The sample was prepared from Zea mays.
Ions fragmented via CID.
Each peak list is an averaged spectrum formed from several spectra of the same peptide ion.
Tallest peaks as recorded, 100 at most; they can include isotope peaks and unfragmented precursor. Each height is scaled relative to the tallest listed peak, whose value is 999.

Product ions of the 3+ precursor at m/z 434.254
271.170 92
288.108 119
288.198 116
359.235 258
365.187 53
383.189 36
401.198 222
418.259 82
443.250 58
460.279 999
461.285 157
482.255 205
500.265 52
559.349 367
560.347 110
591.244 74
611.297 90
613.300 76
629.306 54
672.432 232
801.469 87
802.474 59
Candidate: EASLVEIVTAIR - high, 99%
Formula: C57H101N15O19
Share of listed intensity explained: 89%
Residues whose order the peaks leave open: E1-L4, I11-R12
Assigned peaks:
y2	288.198
y3	359.235
y4	460.279
y5	559.349
y6	672.432
y7	801.469
b4	401.198
b5	500.265
b6	629.306
y2-17	271.170
y4-17	443.250
b4-18	383.189
b5-18	482.255
b6-18	611.297
y4 iso1	461.285
y5 iso1	560.347
y7 iso1	802.474